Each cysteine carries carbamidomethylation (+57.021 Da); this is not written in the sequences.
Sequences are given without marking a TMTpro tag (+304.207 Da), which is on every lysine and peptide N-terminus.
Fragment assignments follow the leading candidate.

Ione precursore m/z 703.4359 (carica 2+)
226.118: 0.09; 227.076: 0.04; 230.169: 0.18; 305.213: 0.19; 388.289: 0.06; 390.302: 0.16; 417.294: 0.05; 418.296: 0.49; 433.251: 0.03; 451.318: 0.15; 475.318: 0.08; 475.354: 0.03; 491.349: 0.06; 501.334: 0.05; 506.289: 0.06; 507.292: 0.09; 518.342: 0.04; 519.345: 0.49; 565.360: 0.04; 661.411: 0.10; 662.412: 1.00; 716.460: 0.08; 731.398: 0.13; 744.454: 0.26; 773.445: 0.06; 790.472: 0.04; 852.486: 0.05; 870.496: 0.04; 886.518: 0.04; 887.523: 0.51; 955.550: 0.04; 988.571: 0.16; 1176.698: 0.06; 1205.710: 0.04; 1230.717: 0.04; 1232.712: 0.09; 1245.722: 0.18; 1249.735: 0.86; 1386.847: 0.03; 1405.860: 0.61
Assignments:
- y3, 662.41
- prec, 1405.86
- y5, 887.52
- b2, 519.35
- b1, 418.30
- b4, 744.45
- whole tag, 305.21
- a1, 390.30
- y6, 988.57
- y1, 451.32
- internal PQ, 226.12
- a4, 716.46
- y4-NH3, 773.45
- a2, 491.35
- b2-H2O, 501.33
- y4, 790.47
- y2, 565.36
- y5-NH3, 870.50
- b6, 955.55
Interpretation: LTPQPNK
Assignment confidence: 0.99
Modifications: only the fixed ones
Chemical formula: C51[13C]14H110N12[15N]4O17
Theoretical neutral mass: 1404.8586 Da
Error: -1.0 ppm
Explained intensity: 66%
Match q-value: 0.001

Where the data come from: Proteolysis: trypsin. Note that the instrument was Orbitrap Exploris 480. Processing: isotope clusters collapsed and converted to charge 1; other peaks left as measured.